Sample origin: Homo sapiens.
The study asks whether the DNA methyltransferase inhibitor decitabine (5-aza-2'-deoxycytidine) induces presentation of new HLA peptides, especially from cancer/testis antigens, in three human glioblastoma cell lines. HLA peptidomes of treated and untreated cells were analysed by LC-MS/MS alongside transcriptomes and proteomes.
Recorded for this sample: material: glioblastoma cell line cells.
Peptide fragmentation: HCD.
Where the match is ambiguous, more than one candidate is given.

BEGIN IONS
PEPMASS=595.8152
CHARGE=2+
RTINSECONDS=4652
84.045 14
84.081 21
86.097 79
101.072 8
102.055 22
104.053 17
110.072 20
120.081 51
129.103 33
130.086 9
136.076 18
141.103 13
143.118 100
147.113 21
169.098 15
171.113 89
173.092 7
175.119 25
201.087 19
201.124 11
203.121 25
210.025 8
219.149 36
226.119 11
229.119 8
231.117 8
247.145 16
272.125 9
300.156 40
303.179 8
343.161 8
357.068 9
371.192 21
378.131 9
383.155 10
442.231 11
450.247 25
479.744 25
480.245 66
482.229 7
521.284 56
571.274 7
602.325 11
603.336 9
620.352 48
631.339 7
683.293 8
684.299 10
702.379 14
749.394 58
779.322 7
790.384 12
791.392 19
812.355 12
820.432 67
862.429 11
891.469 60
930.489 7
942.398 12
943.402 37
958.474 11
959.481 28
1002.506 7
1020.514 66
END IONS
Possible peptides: {"AVEAAQ(+0.98)VAFQR": "99%"}
PTMs: deamidation on Q6 | Calculated monoisotopic mass: 1189.6091 Da | Mass error: +5.6 ppm | Bond coverage: 9 of 10 | Precursor neutral mass: 1189.616 Da
Labelled peaks:
84.045  imm(E-H2O)
101.072  imm(Q)
102.055  imm(E)
120.081  imm(F)
143.118  a2
171.113  b2
173.092  internal EA-CO
175.119  y1
201.087  internal EA
201.124  internal VE-CO
229.119  internal VE
272.125  internal EAA
300.156  b3
303.179  y2
371.192  b4
442.231  b5
450.247  y3
521.284  y4
571.274  b6
620.352  y5
749.394  y6
820.432  y7
891.469  y8
1002.506  y9-H2O
1020.514  y9